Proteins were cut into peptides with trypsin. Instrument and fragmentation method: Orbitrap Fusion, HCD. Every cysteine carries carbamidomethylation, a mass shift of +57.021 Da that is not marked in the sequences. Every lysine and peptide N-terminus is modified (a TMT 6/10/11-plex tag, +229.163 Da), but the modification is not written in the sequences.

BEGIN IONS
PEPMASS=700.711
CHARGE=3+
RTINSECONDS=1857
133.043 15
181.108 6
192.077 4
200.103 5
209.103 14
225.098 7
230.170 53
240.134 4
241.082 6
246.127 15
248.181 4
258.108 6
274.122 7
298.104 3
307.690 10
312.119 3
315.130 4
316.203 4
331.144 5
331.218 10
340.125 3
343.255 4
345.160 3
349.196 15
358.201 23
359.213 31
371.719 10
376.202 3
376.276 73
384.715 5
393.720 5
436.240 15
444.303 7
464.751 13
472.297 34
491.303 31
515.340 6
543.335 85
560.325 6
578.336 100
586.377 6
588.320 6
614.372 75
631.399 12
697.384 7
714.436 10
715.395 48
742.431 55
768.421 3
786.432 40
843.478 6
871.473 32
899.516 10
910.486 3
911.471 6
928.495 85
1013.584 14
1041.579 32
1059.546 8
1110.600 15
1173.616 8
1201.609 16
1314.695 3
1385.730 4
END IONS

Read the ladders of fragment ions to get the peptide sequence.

Taking the precursor at m/z 700.711 with its charge of 3+, we get a neutral mass of 2099.111 Da.

y series, C-terminal end first, starting from the mass of water plus a proton (19.018):
y1 376.276: +357.258 = K(+229.16)
y2 491.303: +115.027 = D
y3 578.336: +87.033 = S
y4 715.395: +137.059 = H
y5 786.432: +71.037 = A
y6 899.516: +113.084 = L/I
y7 1059.546: +160.030 = C(+57.02)
Difference between MH+ and the last y ion: 1040.57 = a stretch that the mass alone does not identify

The b series goes from the N-terminus, and its starting value is a proton (1.007):
b1 359.213: +358.206 = E with the terminal +229.16
b2 472.297: +113.084 = L/I
b3 543.335: +71.038 = A
b4 614.372: +71.037 = A
b5 742.431: +128.059 = Q
b6 871.473: +129.042 = E
b7 928.495: +57.022 = G
b8 1041.579: +113.084 = L/I
b9 1201.609: +160.030 = C(+57.02)
b10 1314.695: +113.086 = L/I
b11 1385.730: +71.035 = A

ELAAQEGLCIAHSDK is the matched peptide, and its calculated mass is 2099.109 Da. These steps cannot tell L from I.

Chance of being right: 0.99
Ion assignments:
immonium C(cam): 133.043
int AH-28: 181.108
int AQ: 200.103
int AH: 209.103
int HS: 225.098
whole tag: 230.170
int LC-28: 246.127
int QE: 258.108
int LC: 274.122
int QEG: 315.130
int GLC: 331.144
a1: 331.218
int HSD: 340.125
int CIA: 345.160
y4-18^2: 349.196
y4^2: 358.201
b1: 359.213
y1: 376.276
y5-18^2: 384.715
y5^2: 393.720
a2: 444.303
b2: 472.297
y2: 491.303
a3: 515.340
b3: 543.335
y3-18: 560.325
y3: 578.336
a4: 586.377
b4: 614.372
y4-18: 697.384
a5: 714.436
y4: 715.395
b5: 742.431
y5-18: 768.421
y5: 786.432
a6: 843.478
b6: 871.473
y6: 899.516
b7-18: 910.486
b7-17: 911.471
b7: 928.495
a8: 1013.584
b8: 1041.579
y7: 1059.546
a9: 1173.616
b9: 1201.609
b10: 1314.695
b11: 1385.730